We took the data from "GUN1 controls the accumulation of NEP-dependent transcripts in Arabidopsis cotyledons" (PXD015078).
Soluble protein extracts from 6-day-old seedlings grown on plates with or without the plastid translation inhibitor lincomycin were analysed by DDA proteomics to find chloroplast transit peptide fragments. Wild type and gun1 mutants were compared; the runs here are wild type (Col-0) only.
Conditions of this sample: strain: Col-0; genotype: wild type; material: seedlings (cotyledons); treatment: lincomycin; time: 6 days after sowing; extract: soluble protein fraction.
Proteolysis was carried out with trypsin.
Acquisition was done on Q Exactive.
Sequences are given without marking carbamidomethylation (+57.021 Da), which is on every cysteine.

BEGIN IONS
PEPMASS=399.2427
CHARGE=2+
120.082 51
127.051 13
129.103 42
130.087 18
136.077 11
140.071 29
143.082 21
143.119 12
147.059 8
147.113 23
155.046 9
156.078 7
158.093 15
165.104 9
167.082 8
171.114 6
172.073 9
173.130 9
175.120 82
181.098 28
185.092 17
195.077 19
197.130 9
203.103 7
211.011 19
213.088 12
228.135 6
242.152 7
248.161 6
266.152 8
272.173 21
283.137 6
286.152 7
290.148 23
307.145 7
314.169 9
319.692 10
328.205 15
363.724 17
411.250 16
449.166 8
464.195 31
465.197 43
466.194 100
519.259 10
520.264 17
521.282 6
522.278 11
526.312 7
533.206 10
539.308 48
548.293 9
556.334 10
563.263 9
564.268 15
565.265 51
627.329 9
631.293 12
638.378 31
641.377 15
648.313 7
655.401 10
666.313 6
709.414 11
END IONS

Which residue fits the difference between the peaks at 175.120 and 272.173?
The gap comes to 97.053. The residue that fits is proline (P), residue mass 97.053.

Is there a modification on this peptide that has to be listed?
No, none to report.

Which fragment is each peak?
b2 (143.08), y1-NH3 (158.09), y1 (175.12), b3 (242.15), y2 (272.17), y5-NH3^2+ (319.69), y5^2+ (328.21), y6^2+ (363.72), y3-NH3 (411.25), b5 (526.31), y4-NH3 (539.31), y4 (556.33), y5-NH3 (638.38), y5 (655.40), y6-NH3 (709.41)

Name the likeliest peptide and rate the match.
AAVQRPR
Confidence: 0.98

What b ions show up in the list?
b2, b3 and b5.

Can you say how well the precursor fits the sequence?
Theory gives m/z 399.2407; the error is then +5.1 ppm.

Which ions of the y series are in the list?
y1, y2, y4, y5 and y6.